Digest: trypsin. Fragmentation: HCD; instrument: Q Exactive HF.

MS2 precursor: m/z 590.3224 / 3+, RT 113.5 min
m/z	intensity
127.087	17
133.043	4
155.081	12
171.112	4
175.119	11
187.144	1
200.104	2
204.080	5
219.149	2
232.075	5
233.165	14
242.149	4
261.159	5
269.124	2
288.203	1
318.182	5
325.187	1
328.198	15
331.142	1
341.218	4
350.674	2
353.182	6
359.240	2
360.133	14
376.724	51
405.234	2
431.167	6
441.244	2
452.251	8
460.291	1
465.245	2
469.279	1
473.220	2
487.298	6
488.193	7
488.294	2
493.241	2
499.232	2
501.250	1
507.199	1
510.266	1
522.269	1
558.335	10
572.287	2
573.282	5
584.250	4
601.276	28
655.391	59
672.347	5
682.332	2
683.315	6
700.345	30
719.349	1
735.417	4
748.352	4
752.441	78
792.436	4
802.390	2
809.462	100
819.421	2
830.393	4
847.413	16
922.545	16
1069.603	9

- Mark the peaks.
  175.119 y1+ +R, 288.203 y2+ +I, 359.240 y3+ +A, 487.298 y4+ +Q, 558.335 y5+ +A, 655.391 y6+ +P, 328.198 y6++, 752.441 y7+ +P, 376.724 y7++, 809.462 y8+ +G, 405.234 y8++, 922.545 y9+ +I, 232.075 b2+ +C[Carbamidomethyl]A, 360.133 b3+ +Q, 431.167 b4+ +A, 488.193 b5+ +G, 601.276 b6+ +L, 700.345 b7+ +V, 847.413 b8+ +F, 735.417 y7-NH3+, 792.436 y8-NH3+, 584.250 b6-NH3+, 682.332 b7-H2O+, 683.315 b7-NH3+, 830.393 b8-NH3+, 133.043 a1+, 204.080 a2+, 573.282 a6+, 672.347 a7+, 819.421 a8+, 127.087 int GP-CO, 155.081 int GP, 171.112 int GL, 200.104 int AQ, 233.165 int FI-CO, 242.149 int AGL, 261.159 int FI, 318.182 int FIG, 341.218 int AGLV, 465.245 int PPAQA

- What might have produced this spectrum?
  #1 C[Carbamidomethyl]AQAGLVFIGPPAQAIR: near certain

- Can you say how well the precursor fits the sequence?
  Theory gives m/z 590.3224; the error is then 0.0 ppm.

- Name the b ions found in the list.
  b2, b3, b4, b5, b6, b7 and b8.

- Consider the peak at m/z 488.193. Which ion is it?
  The ion observed at m/z 488.193 is b5+. It represents the first 5 residues (CAQAG), charge 1+.